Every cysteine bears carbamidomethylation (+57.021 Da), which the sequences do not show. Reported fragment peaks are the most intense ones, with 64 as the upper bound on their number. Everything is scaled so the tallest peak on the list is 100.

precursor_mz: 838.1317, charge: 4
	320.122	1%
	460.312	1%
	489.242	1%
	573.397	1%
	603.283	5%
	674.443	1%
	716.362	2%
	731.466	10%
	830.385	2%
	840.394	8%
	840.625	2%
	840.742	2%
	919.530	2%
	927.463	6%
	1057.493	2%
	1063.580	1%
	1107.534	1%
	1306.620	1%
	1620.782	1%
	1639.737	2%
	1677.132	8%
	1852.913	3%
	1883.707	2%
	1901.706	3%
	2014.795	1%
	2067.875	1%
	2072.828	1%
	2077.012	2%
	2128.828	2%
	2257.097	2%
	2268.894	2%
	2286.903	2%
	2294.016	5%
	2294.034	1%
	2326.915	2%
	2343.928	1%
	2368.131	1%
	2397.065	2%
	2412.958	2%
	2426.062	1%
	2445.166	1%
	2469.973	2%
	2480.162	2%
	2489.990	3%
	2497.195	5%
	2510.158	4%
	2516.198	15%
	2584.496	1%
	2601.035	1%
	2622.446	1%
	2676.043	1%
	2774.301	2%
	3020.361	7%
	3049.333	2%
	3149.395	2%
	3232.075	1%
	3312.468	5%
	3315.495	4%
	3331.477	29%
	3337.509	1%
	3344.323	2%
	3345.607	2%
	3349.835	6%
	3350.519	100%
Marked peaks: 460.312 (y4), 573.397 (y5), 674.443 (y6), 731.466 (y7), 919.530 (y9), 1063.580 (y11), 1883.707 (b16-H2O), 1901.706 (b16), 2014.795 (b17), 2128.828 (b19), 2268.894 (b21-H2O), 2286.903 (b21), 2326.915 (b22-NH3), 2343.928 (b22), 2412.958 (b23-H2O), 2469.973 (b24-H2O), 2601.035 (b25-H2O), 2676.043 (b26), 3020.361 (y29), 3149.395 (y30)
Match: EAESCDCLQGFQLTHSLGGGTGSGMGTLLISK plus a potassium ion in place of a proton (+37.956 Da), site not determined
Chance of being right: 0.30
Next best: EAESCDCLQGFQLTHSLGGGTGSGMGTLLLSK plus a potassium ion in place of a proton (+37.956 Da), site not determined, 0.10

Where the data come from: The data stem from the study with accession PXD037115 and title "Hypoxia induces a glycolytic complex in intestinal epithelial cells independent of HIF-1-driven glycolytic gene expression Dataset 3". In terms of species, the sample is from Homo sapiens. Sample details: strain: Caco-2; material: cells. Peptides were produced with trypsin as the protease. Instrument | Q Exactive. Fragments with a clear isotope pattern were recalculated as singly charged ions.